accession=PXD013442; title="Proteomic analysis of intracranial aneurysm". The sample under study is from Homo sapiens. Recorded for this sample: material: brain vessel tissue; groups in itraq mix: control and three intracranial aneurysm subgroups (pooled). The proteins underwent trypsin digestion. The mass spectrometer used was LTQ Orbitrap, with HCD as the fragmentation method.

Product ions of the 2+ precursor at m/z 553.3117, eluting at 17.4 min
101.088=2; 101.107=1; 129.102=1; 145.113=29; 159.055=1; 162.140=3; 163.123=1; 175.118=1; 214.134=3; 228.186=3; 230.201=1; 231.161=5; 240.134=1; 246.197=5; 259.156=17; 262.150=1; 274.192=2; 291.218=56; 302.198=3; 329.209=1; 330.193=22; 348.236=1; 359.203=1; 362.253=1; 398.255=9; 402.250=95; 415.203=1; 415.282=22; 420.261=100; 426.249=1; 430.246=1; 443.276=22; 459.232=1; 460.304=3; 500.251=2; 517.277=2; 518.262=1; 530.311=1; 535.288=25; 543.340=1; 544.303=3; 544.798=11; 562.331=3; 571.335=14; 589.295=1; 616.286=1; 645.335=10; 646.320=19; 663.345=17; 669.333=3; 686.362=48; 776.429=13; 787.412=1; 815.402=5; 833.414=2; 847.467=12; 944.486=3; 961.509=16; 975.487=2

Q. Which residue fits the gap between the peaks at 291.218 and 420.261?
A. Spacing 129.043 -> glutamate (E), residue mass 129.043.

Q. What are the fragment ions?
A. 231.161 is a1; 259.156 is b1; 274.192 is y1-NH3; 291.218 is y1; 302.198 is a2; 330.193 is b2; 402.250 is y2-H2O; 415.282 is a3; 420.261 is y2; 426.249 is b3-NH3; 443.276 is b3; 517.277 is y3-H2O; 518.262 is y3-NH3; 535.288 is y3; 543.340 is a4; 544.303 is prec-H2O 2+; 544.798 is prec-NH3 2+; 571.335 is b4; 645.335 is y4-H2O; 646.320 is y4-NH3; 663.345 is y4; 669.333 is b5-NH3; 686.362 is b5; 776.429 is y5; 787.412 is a6; 815.402 is b6; 847.467 is y6

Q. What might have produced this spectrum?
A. [iTRAQ4plex]-NALQDEK[iTRAQ4plex] (strong, 90%)

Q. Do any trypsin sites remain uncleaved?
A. None.

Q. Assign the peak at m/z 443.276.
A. m/z 443.276 corresponds to b3, i.e. the first 3 residues (NAL), charge 1+.

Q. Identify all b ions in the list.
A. b1, b2, b3, b4, b5 and b6.